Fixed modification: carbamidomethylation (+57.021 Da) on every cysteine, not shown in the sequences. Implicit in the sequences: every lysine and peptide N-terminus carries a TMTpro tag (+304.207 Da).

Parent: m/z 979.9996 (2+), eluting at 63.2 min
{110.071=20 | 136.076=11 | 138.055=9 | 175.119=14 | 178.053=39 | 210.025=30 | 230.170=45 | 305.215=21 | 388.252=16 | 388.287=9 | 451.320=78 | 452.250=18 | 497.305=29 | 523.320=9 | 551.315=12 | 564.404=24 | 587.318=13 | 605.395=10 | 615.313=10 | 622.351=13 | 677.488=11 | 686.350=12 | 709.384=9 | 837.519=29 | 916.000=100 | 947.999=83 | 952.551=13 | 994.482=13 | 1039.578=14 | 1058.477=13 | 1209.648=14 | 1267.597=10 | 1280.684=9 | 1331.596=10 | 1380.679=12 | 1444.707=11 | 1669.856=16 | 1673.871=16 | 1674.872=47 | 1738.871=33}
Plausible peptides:
* M(ox)YASM(ox)SDCLIK (almost certain)
Modifications: oxidation on M1 and oxidation on M5; Elemental formula: C71[13C]14H141N15[15N]4O26S3; Calculated mass: 1957.9808 Da; Bond coverage: 9 of 10; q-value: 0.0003; Neutral mass: 1957.985 Da; Order not fixed by the main ion series: S4-M5
Peak assignments:
  947.999 parent-CH4SO++
  451.320 y1
  837.519 y4
  564.404 y2
  305.215 cleaved tag
  452.250 b1
  1209.648 y8-CH4SO
  1039.578 y6
  952.551 y5
  1058.477 b7-CH4SO
  587.318 a2
  622.351 b3-CH4SO
  686.350 b3
  551.315 b2-CH4SO
  136.076 immonium Y
  677.488 y3
  1331.596 b9-CH4SO
  615.313 b2
  709.384 b4-CH4SO
  1280.684 y9-CH4SO

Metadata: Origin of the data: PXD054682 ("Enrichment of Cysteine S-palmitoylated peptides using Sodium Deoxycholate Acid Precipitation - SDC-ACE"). The study's record names Acyrthosiphon pisum and Mus musculus. The sample: material: tissue membrane protein fraction (pooled TMT mix of six tissues); tmt channels: kidney, heart, brain, liver, brown adipose tissue, white adipose tissue (2 replicates each), tissue mixture; extract: SDC-ACE enriched de-palmitoylated peptides; method: TMTpro labelling, high pH RP fractionation, Orbitrap Exploris 480, HCD; fraction: high pH fraction 05. Cleaved with trypsin. The peptide ions were fragmented by HCD.